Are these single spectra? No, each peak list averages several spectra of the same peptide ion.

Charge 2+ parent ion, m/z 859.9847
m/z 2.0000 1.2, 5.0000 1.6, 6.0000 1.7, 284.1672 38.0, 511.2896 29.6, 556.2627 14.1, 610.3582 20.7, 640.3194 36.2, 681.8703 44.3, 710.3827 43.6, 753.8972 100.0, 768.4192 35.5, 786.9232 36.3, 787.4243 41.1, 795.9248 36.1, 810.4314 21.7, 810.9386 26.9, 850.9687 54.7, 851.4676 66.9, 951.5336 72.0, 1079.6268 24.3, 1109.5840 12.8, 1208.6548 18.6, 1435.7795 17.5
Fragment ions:
| m/z | ion |
|---|---|
| 284.1672 | y(2) +HK |
| 610.3582 | y(5) +VVQ |
| 951.5336 | y(8) +PMI |
| 1079.6268 | y(9) +K |
| 681.8703 | y(12) 2+ +PGE |
| 710.3827 | y(13) 2+ +G |
| 753.8972 | y(14) 2+ +S |
| 810.4314 | y(15) 2+ +I |
| 640.3194 | b(7) |
| 768.4192 | b(8) +K |
| 1109.5840 | b(11) +PMI |
| 1208.6548 | b(12) +V |
| 1435.7795 | b(14) +VQ |
| 786.9232 | b(15) 2+ +H |
| 850.9687 | precursor-H2O 2+ |
| 851.4676 | precursor-NH3 2+ |
| 787.4243 | b(15) 2+ iso1 |
| 810.9386 | y(15) 2+ iso1 |
Proposed peptide: VISGPGEKPMIVVQHK (confidence 99%)
Modified residues: none | Chemical formula: C77H131N21O21S | Theoretical neutral mass: 1717.9549 Da | Order not fixed by the main ion series: P5-E7, P9-I11, V13-Q14

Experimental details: The sample derives from Zea mays. The data were collected using CID fragmentation.